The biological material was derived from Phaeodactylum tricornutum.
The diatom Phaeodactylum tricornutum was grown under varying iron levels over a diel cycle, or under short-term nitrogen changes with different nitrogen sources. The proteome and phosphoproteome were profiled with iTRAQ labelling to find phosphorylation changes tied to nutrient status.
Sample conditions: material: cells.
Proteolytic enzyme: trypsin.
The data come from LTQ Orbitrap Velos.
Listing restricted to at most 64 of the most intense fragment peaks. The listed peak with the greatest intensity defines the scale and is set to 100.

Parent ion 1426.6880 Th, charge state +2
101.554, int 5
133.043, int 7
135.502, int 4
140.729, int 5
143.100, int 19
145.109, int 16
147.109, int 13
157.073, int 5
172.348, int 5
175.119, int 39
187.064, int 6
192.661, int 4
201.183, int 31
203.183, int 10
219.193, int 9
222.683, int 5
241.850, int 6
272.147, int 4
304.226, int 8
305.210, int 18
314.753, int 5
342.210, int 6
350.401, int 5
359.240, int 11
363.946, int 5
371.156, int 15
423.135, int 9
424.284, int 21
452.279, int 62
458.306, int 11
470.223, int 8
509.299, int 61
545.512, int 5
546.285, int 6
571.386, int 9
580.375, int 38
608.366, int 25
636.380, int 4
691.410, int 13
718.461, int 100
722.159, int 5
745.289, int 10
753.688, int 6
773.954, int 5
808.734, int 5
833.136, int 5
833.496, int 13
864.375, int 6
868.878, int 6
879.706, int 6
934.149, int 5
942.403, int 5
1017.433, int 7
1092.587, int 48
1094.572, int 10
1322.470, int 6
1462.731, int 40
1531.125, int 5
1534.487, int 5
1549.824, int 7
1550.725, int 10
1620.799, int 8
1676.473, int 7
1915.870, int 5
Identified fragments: 175.119 -> y1 +R | 359.240 -> y3 +AL | 458.306 -> y4 +V | 571.386 -> y5 +I | 718.461 -> y6 +F | 833.496 -> y7 +D | 1092.587 -> y9 +VC[Carbamidomethyl] | 1462.731 -> y13 | 1620.799 -> y15 +AS | 452.279 -> b1 +[iTRAQ8plex]-F | 509.299 -> b2 +G | 608.366 -> b3 +V | 342.210 -> y3-NH3 | 691.410 -> b4-CH4SO | 424.284 -> a1 | 580.375 -> a3 | 371.156 -> int. PASD | 423.135 -> int. C[Carbamidomethyl]DF | 470.223 -> int. PASDV | 133.043 -> C(cam) immonium | 305.210 -> whole tag
Peptide call: [iTRAQ8plex]-FGVM[Oxidation]TESC[Carbamidomethyl]ASPASDVC[Carbamidomethyl]DFIVALR (0.99)
Chemical formula: C115[13C]7H194N31[15N]O40S3
Calculated monoisotopic mass: 2851.3497 Da
Error: +4.1 ppm
Share of listed intensity explained: 65%
Bond coverage: 12 of 22
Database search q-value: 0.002
Species: Phaeodactylum tricornutum
Observed mass: 2851.361 Da